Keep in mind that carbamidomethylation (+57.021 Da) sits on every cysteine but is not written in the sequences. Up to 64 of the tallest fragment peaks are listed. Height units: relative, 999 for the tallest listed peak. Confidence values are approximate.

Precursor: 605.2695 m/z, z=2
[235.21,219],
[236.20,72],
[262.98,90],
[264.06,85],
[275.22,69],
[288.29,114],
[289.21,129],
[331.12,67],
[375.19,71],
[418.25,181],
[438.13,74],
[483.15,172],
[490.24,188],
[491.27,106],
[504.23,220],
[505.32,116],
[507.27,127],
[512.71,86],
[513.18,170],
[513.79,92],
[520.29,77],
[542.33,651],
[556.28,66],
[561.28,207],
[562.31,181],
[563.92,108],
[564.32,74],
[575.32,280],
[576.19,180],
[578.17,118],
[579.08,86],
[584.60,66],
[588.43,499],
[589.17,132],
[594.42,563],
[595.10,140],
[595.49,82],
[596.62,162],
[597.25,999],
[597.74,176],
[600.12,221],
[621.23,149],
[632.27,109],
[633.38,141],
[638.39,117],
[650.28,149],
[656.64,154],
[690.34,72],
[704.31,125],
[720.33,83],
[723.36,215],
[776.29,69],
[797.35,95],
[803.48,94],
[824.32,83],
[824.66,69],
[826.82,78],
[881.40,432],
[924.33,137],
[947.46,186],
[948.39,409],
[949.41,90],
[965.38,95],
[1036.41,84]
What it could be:
1. YVDEAAADAER - 0.90
PTMs: none
Formula: C50H76N14O21
Theoretical neutral mass: 1208.5309 Da
Precursor error: -5.4 ppm
Share of listed intensity explained: 22%
Protein's organism: Prymnesium parvum
Precursor neutral mass: 1208.524 Da
Order not shown by the fragments: Y1-V2, D3-E4, A9-R11
Peak identities: 235.21 = a2, 262.98 = b2, 375.19 = y3, 490.24 = y4, 507.27 = b4, 561.28 = y5, 578.17 = b5, 597.25 = precursor-NH3++, 632.27 = y6, 720.33 = b7, 947.46 = y9

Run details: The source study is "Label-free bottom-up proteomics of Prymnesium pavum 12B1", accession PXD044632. Sample source (organism): Prymnesium parvum. Sample conditions: strain: 12B1; material: lyophilized cell pellet; extract: tryptic peptides (urea/SDS lysate). The protease here was trypsin. Instrument: Orbitrap Fusion (fragmentation by CID). Fragment masses are of low resolution, good to about 0.5 m/z.